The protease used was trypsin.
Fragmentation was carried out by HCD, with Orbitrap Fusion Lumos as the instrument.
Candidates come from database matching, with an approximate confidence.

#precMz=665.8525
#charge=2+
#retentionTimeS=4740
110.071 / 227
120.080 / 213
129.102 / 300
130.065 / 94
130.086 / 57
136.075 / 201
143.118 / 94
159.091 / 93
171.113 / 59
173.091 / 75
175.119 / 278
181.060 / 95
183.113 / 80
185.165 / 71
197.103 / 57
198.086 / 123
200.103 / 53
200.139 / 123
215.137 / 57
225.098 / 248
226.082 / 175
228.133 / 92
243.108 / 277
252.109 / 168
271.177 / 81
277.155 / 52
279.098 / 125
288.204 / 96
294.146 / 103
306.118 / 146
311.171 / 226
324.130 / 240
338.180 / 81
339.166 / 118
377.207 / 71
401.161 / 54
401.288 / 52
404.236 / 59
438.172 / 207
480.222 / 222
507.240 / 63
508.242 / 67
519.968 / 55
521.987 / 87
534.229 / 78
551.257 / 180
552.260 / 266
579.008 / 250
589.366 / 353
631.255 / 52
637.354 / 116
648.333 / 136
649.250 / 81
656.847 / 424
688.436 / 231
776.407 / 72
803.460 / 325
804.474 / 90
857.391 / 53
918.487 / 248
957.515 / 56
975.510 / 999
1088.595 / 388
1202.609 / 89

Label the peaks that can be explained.
975.510: y9 | 656.847: prec-H2O++ | 1088.595: y10 | 589.366: y5 | 803.460: y7 | 175.119: y1 | 243.108: b2 | 225.098: b2-H2O | 918.487: y8 | 688.436: y6 | 226.082: b2-NH3 | 200.139: NI-CO internal | 339.166: b3-NH3 | 288.204: y2 | 143.118: IG-CO internal | 228.133: NI internal | 271.177: y2-NH3 | 338.180: b3-H2O | 171.113: IG internal | 215.137: TI internal | 401.288: y3

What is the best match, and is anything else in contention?
QNIGDDVSTILR
Posterior probability: 0.99

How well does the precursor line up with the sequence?
Computed m/z 665.8517, giving +1.2 ppm error.

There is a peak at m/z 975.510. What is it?
The annotation at m/z 975.510 is y9, which stands for the last 9 residues (GDDVSTILR), charge 1+.

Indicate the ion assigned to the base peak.
The ion observed at m/z 975.510 is y9. It represents the last 9 residues (GDDVSTILR), charge 1+.

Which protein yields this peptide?
ADP-ribosylation factor GTPase-activating protein AGD4 (AGD4, Q9SMX5), residues 463 to 474; it is shared, with other genes numbering 2.